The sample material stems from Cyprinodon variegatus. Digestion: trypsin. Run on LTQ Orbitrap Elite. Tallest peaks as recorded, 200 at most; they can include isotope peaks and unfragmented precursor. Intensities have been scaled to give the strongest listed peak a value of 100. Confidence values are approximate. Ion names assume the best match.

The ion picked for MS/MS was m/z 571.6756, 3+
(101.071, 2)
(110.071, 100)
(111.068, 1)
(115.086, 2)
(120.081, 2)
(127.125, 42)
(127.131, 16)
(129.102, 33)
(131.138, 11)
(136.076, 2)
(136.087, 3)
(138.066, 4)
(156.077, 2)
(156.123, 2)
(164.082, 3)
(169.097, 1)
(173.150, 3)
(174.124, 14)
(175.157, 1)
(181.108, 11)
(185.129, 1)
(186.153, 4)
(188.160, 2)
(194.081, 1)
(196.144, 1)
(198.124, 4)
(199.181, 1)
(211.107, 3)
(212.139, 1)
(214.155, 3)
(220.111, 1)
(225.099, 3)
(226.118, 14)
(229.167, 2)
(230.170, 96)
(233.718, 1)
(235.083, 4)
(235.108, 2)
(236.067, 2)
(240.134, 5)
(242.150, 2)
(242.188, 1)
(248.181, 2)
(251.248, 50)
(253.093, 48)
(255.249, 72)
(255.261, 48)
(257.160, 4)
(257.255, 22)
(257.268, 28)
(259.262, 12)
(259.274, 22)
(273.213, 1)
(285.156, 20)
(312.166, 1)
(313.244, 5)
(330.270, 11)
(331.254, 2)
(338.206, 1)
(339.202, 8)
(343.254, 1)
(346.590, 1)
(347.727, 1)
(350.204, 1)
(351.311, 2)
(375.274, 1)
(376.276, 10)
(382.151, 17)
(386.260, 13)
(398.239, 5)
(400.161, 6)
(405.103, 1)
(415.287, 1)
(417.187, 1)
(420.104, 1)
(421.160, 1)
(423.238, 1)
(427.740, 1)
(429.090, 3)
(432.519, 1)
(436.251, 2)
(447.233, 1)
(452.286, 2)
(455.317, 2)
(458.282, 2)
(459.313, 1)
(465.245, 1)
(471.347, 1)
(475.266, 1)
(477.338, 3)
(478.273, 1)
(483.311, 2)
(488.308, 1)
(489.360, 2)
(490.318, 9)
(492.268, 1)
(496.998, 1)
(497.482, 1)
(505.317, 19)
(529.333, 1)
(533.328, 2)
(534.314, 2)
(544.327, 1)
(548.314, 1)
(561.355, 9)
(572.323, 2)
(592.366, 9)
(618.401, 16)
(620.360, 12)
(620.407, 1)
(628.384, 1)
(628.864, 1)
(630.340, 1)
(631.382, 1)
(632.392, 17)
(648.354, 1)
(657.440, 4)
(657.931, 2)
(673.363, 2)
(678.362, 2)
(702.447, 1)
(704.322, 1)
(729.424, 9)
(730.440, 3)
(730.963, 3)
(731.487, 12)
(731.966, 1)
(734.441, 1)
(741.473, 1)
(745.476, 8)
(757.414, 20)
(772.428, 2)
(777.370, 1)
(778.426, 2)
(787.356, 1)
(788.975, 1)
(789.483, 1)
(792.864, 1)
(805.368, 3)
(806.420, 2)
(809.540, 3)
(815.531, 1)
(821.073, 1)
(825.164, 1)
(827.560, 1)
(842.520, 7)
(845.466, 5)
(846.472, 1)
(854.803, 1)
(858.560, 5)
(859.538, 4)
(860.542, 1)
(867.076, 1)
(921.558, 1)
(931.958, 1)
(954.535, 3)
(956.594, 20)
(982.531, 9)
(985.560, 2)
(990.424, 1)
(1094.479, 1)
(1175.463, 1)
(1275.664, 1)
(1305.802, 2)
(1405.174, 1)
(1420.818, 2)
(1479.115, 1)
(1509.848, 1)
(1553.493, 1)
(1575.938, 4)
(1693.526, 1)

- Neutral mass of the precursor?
  Evaluating 3 × (m/z − 1.00728) gives 1712.005 Da.

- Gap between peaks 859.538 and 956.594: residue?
  They sit 97.056 apart, and that matches proline (P) (residue mass 97.053).

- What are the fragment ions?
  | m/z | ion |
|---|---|
| 505.32 | y2 +K[+229.1629]E |
| 618.40 | y3 +I |
| 731.49 | y4 +I |
| 859.54 | y5 +Q |
| 956.59 | y6 +P |
| 657.44 | y7++ +K[+229.1629] |
| 730.96 | y8++ +F |
| 1575.94 | y9 +D |
| 253.09 | b2 +HD |
| 400.16 | b3 +F |
| 757.41 | b4 +K[+229.1629] |
| 427.74 | b5++ +P |
| 982.53 | b6 +Q |
| 548.31 | b7++ +I |
| 842.52 | y5-NH3 |
| 235.08 | b2-H2O |
| 382.15 | b3-H2O |
| 225.10 | a2 |
| 729.42 | a4 |
| 954.54 | a6 |
| 339.20 | int. PQI |
| 452.29 | int. PQII |
| 620.36 | int. DFK[+229.1629] |
| 730.44 | int. FK[+229.1629]PQ |
| 809.54 | int. PQIIK[+229.1629] |
| 101.07 | immonium Q |
| 110.07 | immonium H |
| 120.08 | immonium F |
| 230.17 | intact tag |
| 127.13 | reporter ion |
| 127.13 | reporter ion |
| 131.14 | reporter ion |
| 860.54 | y5 M+1 |

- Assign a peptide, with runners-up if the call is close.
  HDFK[+229.1629]PQIIK[+229.1629]E
Posterior probability: 99%
Close rivals: -

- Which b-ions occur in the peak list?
  b2, b3, b4, b5, b6 and b7.

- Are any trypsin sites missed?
  Missed cleavage count: 1; located after K9.